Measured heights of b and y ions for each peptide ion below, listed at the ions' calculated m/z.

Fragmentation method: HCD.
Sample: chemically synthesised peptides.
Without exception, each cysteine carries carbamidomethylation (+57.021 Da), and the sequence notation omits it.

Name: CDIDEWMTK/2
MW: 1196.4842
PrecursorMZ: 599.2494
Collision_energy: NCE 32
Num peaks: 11
147.1128 220 y1
248.1605 420 y2
276.0649 999 b2
379.2010 320 y3
504.1759 70 b4
565.2803 300 y4
633.2184 50 b5
694.3229 270 y5
809.3498 739 y6
922.4339 519 y7
1037.4608 250 y8

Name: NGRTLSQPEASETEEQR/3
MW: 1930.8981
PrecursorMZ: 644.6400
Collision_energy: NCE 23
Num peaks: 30
175.1190 30 y1
303.1775 40 y2
315.1719 20 b6++
379.2012 120 b7++
427.7276 60 b8++
432.2201 50 y3
439.6961 50 y7++
475.2147 50 y8++
492.2489 280 b9++
527.7675 300 b10++
542.3045 60 b5
561.2627 110 y4
571.2834 120 b11++
588.2624 999 y10++
629.3365 80 b6
635.8047 80 b12++
652.2917 10 y11++
662.3104 330 y5
686.3286 60 b13++
695.8077 10 y12++
750.8499 20 b14++
757.3951 869 b7
791.3530 140 y6
878.3850 350 y7
879.4005 130 b16++
949.4221 300 y8
983.4905 60 b9
1054.5276 50 b10
1078.4647 40 y9
1175.5175 190 y10

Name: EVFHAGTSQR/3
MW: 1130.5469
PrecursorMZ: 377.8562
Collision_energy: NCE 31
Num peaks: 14
175.1190 680 y1
195.6084 32 y3++
246.1323 21 y4++
303.1775 372 y2
378.6910 563 y7++
390.2096 733 y3
452.2252 149 y8++
491.2572 149 y4
513.2456 128 b4
548.2787 457 y5
584.2827 64 b5
619.3158 999 y6
641.3042 32 b6
756.3748 42 y7

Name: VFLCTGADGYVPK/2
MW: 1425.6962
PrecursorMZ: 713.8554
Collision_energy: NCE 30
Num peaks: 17
147.1128 70 y1
244.1656 639 y2
247.1441 999 b2
343.2340 90 y3
360.2282 200 b3
520.2588 20 b4
534.2449 130 y10++
563.3188 150 y5
590.7870 70 y11++
678.3457 90 y6
749.3828 90 y7
806.4043 370 y8
907.4520 579 y9
1067.4827 589 y10
1084.4768 40 b10
1180.5667 370 y11
1327.6351 40 y12

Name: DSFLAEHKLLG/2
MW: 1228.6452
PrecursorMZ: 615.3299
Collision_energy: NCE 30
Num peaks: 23
189.1234 473 y2
203.0663 421 b2
302.2074 70 y3
350.1347 999 b3
384.2242 140 y7++
430.3024 245 y4
440.7662 368 y8++
463.2187 368 b4
464.7298 88 b8++
514.3004 456 y9++
521.2719 719 b9++
534.2559 140 b5
557.8164 315 y10++
567.3613 438 y5
577.8138 456 b10++
663.2985 70 b6
696.4039 315 y6
767.4410 999 y7
800.3574 123 b7
880.5251 491 y8
928.4523 403 b8
1027.5935 123 y9
1041.5364 403 b9

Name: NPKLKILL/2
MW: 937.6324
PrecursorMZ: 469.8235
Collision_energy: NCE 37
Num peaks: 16
132.1019 669 y1
212.1030 170 b2
245.1860 869 y2
340.1979 420 b3
358.2700 60 y3
364.2756 100 y6++
404.2762 80 b7++
412.8020 999 y7++
453.2820 779 b4
486.3650 280 y4
581.3770 190 b5
599.4490 370 y5
694.4610 340 b6
727.5440 290 y6
807.5451 30 b7
824.5968 140 y7

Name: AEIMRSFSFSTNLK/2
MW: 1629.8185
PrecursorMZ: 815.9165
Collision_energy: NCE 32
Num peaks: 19
147.1128 804 y1
201.0870 292 b2
260.1969 451 y2
314.1711 171 b3
374.2398 268 y3
461.7262 110 b8++
562.3195 231 y5
578.7764 122 b10++
601.3126 195 b5
688.3447 97 b6
715.8766 280 y12++
835.4131 292 b7
922.4451 414 b8
1030.5204 122 y9
1069.5135 414 b9
1156.5455 378 b10
1257.5933 512 b11
1371.6361 999 b12
1484.7202 341 b13

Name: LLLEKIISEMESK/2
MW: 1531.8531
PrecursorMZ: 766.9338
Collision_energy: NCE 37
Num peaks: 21
147.1128 140 y1
227.1754 999 b2
234.1448 490 y2
340.2595 190 b3
363.1874 140 y3
469.3021 130 b4
494.2279 240 y4
532.7864 80 y9++
597.3077 30 y10++
597.3970 140 b5
623.2705 110 y5
653.8498 80 y11++
710.3026 460 y6
710.4811 170 b6
823.3866 579 y7
823.5651 50 b7
936.4706 500 y8
1039.6398 40 b9
1064.5657 280 y9
1193.6083 210 y10
1306.6923 140 y11

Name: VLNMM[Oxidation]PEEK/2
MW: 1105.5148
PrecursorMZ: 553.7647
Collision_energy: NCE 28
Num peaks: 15
147.1128 30 y1
213.1598 350 b2
276.1554 60 y2
327.2027 120 b3
390.6670 30 y6++
447.6884 70 y7++
458.2432 20 b4
502.2508 400 y4
504.2304 100 y8++
605.2786 40 b5
649.2861 170 y5
780.3267 230 y6
831.3739 60 b7
894.3696 999 y7
1007.4536 160 y8

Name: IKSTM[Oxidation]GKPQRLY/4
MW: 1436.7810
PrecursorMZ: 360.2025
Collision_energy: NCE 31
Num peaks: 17
182.0812 70 y1
242.1863 10 b2
295.1652 20 y2
338.6925 350 y5++
381.8816 20 b10+++
402.7400 20 y6++
431.2507 70 y7++
442.2396 220 y11+++
451.2664 60 y3
494.2682 10 b9++
504.7684 120 y8++
555.2922 90 y9++
579.3250 110 y4
598.8082 290 y10++
676.3777 999 y5
804.4727 20 y6
861.4941 80 y7

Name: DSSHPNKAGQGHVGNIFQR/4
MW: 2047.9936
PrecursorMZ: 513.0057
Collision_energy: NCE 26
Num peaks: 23
203.0663 91 b2
303.1775 182 y2
406.1866 272 b12+++
417.2350 182 y7++
419.1961 91 b8++
427.1572 182 b4
450.2459 818 y3
458.2166 182 b14+++
496.2309 454 b15+++
514.2752 91 y9++
533.9256 91 b16+++
541.6218 726 y15+++
563.3300 182 y4
587.3082 272 y16+++
606.8152 545 y11++
608.7763 999 b12++
616.3188 636 y17+++
642.3338 272 y12++
677.3729 272 y5
734.3944 636 y6
743.8427 363 b15++
811.9291 91 y15++
833.4628 91 y7

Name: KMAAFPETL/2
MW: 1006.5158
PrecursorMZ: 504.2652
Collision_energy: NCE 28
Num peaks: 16
132.1019 480 y1
233.1496 779 y2
260.1427 30 b2
323.6727 70 b6++
331.1798 60 b3
362.1922 20 y3
388.1940 40 b7++
402.2169 130 b4
438.7178 50 b8++
459.2449 440 y4
549.2853 999 b5
606.3134 110 y5
646.3381 70 b6
748.3876 30 y7
775.3807 969 b7
876.4284 460 b8

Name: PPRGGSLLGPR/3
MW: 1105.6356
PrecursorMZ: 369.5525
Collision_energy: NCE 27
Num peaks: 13
175.1190 40 y1
221.6423 20 y4++
272.1717 40 y2
276.6481 30 b6++
329.1932 280 y3
333.1901 40 b7++
442.2773 210 y4
456.7723 20 y9++
505.2987 999 y10++
552.2889 70 b6
555.3613 10 y5
665.3729 140 b7
756.4363 30 y8